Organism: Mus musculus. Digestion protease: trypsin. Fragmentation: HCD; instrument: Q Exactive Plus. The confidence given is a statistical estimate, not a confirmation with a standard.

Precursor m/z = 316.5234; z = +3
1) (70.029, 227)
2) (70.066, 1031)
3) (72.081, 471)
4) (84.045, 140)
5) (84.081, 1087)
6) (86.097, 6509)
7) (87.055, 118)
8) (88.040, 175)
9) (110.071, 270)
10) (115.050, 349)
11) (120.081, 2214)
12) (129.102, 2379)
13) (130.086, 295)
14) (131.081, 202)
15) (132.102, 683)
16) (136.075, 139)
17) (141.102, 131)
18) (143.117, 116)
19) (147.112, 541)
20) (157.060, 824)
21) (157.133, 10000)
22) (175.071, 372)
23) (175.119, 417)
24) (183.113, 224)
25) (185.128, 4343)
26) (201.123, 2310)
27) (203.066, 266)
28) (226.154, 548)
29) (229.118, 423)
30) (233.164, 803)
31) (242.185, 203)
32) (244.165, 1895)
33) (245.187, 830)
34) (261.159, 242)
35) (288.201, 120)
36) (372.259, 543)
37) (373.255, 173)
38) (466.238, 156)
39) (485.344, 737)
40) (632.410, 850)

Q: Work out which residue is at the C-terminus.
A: Lysine [K].

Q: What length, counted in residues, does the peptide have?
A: Number of residues: 8.

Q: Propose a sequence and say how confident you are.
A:
1. SDLFLKPK 99%

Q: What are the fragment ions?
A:
86.097 → imm. L/I
129.102 → y1-H2O+
120.081 → imm. F
244.165 → y2+
84.081 → imm. K-NH3
70.066 → imm. P
632.410 → y5+
485.344 → y4+
226.154 → y2-H2O+
372.259 → y3+
147.112 → y1+
175.071 → a2+
130.086 → y1-NH3+
203.066 → b2+
88.040 → imm. D
373.255 → y6++